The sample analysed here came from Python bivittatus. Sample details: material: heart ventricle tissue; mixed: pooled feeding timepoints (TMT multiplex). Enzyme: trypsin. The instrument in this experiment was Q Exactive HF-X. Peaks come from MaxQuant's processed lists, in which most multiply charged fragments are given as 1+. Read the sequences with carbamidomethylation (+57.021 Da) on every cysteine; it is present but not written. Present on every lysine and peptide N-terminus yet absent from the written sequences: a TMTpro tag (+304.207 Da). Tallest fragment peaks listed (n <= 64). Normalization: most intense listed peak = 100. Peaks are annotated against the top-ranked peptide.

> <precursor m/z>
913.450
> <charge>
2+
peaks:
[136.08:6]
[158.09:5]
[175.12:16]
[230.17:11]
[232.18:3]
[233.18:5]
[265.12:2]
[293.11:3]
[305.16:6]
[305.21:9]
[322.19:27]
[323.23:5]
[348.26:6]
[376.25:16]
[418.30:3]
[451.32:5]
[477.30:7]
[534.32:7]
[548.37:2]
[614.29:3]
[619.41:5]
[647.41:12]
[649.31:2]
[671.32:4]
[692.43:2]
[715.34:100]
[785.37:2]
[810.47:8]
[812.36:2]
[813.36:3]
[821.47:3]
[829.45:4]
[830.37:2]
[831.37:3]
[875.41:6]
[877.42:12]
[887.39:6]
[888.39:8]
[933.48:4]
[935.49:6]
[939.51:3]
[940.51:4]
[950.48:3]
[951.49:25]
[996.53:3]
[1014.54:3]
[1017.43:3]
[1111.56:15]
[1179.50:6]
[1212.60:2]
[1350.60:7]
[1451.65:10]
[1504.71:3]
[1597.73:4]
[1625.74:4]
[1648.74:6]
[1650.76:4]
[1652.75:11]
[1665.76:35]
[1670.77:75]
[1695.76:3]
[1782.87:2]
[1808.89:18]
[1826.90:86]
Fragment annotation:
175.12	y1
322.19	y2
614.29	y4
715.34	y5
830.37	y6
887.39	y7
1179.50	y9
376.25	b1
477.30	b2
534.32	b3
647.41	b4
810.47	b5
939.51	b6
996.53	b7
1111.56	b8
1212.60	b9
1504.71	b11
158.09	y1-NH3
305.16	y2-NH3
812.36	y6-H2O
348.26	a1
619.41	a4
136.08	Imm-Y
305.21	cleaved tag
831.37	y6 iso1
940.51	b6 iso1
Best candidate: ATGLYEGN[Deamidated]TYEFR (confidence 0.99)
Modified residues: deamidation on N8; Calculated mass: 1824.8855 Da; Matched intensity: 42%; Source protein: Titin (TTN, A0A9F5I8Y1); Protein's organism: Python bivittatus; Observed mass: 1824.885 Da; Residues the ladder does not order: Y10-E11